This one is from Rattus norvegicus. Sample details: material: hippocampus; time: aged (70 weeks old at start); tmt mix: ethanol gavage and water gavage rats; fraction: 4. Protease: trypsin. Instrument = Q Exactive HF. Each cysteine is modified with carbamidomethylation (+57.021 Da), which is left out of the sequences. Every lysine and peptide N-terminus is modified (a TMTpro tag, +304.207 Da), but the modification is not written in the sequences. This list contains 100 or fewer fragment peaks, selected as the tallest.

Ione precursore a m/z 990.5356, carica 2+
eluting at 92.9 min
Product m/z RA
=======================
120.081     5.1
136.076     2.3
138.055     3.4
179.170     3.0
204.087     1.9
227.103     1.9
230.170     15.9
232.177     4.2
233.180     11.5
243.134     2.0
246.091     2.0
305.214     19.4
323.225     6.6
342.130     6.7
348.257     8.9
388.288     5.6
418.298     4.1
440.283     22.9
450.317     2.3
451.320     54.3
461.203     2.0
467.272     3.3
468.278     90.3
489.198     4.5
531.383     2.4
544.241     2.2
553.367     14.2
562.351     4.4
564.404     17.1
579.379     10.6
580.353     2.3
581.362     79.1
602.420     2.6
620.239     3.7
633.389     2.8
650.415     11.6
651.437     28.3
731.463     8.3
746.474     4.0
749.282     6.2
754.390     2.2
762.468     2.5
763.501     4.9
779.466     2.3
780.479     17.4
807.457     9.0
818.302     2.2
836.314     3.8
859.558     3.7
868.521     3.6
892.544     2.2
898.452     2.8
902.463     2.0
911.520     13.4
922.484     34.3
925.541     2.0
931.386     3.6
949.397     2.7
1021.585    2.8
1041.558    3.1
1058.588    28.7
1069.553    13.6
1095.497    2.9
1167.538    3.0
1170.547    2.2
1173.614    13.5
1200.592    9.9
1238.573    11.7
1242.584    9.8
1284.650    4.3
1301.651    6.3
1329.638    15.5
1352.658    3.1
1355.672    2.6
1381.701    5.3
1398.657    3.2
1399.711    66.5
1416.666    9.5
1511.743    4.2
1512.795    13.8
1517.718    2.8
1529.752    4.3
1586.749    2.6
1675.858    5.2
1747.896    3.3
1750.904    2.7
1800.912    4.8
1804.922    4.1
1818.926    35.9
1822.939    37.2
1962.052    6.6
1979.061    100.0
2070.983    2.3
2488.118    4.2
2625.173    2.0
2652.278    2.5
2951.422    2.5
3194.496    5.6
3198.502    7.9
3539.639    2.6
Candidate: YLPEDFMESLK
ID confidence: very strong
Mods: only the fixed ones; Molecular formula: C79[13C]14H144N14[15N]4O26S; Calculated monoisotopic mass: 1979.0571 Da; Matched intensity: 60%; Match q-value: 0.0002; Organism: Rattus norvegicus
Fragment ions: 120.081 immonium F | 136.076 immonium Y | 227.103 internal PE | 305.214 tag ion | 342.130 internal PED | 440.283 a1 | 451.320 y1 | 468.278 b1 | 489.198 internal PEDF | 553.367 a2 | 564.404 y2 | 581.362 b2 | 620.239 internal PEDFM | 650.415 a3 | 651.437 y3 | 749.282 internal PEDFME | 762.468 y4-H2O | 779.466 a4 | 780.479 y4 | 807.457 b4 | 911.520 y5 | 922.484 b5 | 1041.558 y6-NH3 | 1058.588 y6 | 1069.553 b6 | 1173.614 y7 | 1200.592 b7 | 1284.650 y8-H2O | 1329.638 b8 | 1381.701 y9-H2O | 1398.657 b9-H2O | 1399.711 y9 | 1416.666 b9 | 1511.743 b10-H2O | 1512.795 y10 | 1529.752 b10